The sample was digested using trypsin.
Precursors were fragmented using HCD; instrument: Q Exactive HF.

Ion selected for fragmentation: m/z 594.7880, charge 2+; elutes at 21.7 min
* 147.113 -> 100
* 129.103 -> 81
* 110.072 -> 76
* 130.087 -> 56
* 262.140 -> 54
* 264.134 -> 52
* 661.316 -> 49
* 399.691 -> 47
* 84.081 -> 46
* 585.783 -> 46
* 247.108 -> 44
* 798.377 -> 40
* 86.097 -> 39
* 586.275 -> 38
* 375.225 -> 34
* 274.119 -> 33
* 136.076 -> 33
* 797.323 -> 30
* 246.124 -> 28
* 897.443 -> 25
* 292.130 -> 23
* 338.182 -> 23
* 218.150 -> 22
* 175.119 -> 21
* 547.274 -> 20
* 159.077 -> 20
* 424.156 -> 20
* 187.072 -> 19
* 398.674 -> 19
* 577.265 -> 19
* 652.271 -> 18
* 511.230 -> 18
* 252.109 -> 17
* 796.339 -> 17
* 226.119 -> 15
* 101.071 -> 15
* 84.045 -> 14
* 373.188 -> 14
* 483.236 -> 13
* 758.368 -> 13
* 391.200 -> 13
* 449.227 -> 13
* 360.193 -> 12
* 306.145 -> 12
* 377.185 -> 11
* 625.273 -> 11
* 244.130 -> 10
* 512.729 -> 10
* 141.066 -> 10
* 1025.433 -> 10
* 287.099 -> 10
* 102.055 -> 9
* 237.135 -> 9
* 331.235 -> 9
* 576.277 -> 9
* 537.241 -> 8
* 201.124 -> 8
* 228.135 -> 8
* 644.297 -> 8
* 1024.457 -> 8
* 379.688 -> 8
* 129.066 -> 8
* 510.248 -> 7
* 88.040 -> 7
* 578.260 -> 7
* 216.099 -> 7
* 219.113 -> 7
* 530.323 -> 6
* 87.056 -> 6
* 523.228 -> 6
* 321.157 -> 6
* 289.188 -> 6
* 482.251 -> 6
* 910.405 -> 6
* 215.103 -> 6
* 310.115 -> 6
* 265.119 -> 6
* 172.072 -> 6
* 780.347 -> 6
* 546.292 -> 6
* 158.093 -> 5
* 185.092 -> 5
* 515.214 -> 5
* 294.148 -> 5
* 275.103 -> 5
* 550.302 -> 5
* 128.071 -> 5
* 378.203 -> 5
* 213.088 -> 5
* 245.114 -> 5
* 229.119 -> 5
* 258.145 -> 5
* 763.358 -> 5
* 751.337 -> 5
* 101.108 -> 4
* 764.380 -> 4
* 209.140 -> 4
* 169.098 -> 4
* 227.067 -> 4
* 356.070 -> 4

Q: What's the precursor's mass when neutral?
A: It is 1187.561 Da, since (m/z − 1.00728) × 2 gives that value.

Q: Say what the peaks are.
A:
  147.113 y1 +K
  262.140 y2 +D
  375.225 y3 +L
  547.274 y5 +GD
  661.316 y6 +N
  798.377 y7 +H
  399.691 y7^2
  897.443 y8 +V
  449.227 y8^2
  292.130 b2 +QY
  391.200 b3 +V
  129.103 y1-H2O
  130.087 y1-NH3
  244.130 y2-H2O
  245.114 y2-NH3
  274.119 b2-H2O
  275.103 b2-NH3
  373.188 b3-H2O
  510.248 b4-H2O
  511.230 b4-NH3
  625.273 b5-NH3
  796.339 b7-H2O
  797.323 b7-NH3
  398.674 b7-H2O^2
  910.405 b8-NH3
  1024.457 b9-H2O
  1025.433 b9-NH3
  512.729 b9-H2O^2
  101.071 a1
  264.134 a2
  585.783 prec-H2O^2
  586.275 prec-NH3^2
  172.072 internal NG
  201.124 internal DL-CO
  209.140 internal VH-CO
  229.119 internal DL
  237.135 internal VH
  252.109 internal HN
  287.099 internal NGD
  424.156 internal HNGD
  84.045 imm. Q-NH3
  84.081 imm. K-NH3
  86.097 imm. L/I
  87.056 imm. N
  88.040 imm. D
  101.108 imm. K
  110.072 imm. H
  136.076 imm. Y

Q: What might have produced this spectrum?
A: QYVHNGDLDK, very strong

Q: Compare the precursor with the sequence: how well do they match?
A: By calculation the m/z is 594.7858, which means an error of +3.7 ppm.

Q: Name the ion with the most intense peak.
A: m/z 147.113 is labelled y1, which refers to the last residue (K), charge 1+.